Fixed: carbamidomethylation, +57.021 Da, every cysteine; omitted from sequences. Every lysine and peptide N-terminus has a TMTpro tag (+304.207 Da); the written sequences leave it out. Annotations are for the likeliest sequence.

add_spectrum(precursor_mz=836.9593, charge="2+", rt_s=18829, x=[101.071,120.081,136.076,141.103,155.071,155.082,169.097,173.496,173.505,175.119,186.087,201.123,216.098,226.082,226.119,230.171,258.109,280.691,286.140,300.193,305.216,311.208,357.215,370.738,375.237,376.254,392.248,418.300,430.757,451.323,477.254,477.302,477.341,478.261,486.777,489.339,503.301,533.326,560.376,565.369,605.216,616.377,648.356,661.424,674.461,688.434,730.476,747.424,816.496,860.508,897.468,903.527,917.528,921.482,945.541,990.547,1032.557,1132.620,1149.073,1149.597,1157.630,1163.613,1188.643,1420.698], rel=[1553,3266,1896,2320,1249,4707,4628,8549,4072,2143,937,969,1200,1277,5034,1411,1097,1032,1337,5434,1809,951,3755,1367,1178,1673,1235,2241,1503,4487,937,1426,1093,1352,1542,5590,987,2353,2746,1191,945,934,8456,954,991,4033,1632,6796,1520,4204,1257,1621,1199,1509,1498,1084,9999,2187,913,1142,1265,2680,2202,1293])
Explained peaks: 101.071 = Imm-Q, 226.119 = GPA internal, 286.140 = LGD internal, 300.193 = y3, 305.216 = whole tag, 357.215 = y4, 418.300 = b1, 533.326 = b2, 648.356 = b3, 747.424 = b4, 860.508 = b5, 917.528 = b6, 1032.557 = b7, 1188.643 = b9
Suggested sequence: LDDVLGDVGQGPAL, 99%
Mods: only the fixed ones; Theoretical neutral mass: 1671.9004 Da; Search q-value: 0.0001; Protein: O-phosphoseryl-tRNA(Sec) selenium transferase (Sepsecs, Q6P6M7); Neutral mass: 1671.904 Da; Order not shown by the fragments: V8-G9, P12-L14
Likely also present: AIAQSQSVQESMESLLQSIR, 3+, precursor 837.11. Ions: 175.119 = y1, 375.237 = y3, 489.339 = b2, 560.376 = b3, 616.377 = y5, 688.434 = b4, 816.496 = y7, 903.527 = b6, 945.541 = y8, 1163.613 = y10

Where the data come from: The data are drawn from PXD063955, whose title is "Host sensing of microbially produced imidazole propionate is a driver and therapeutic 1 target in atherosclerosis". The specimen is from Mus musculus. Digestion: trypsin. Peptides were fragmented with HCD and the spectra were recorded on Orbitrap Fusion.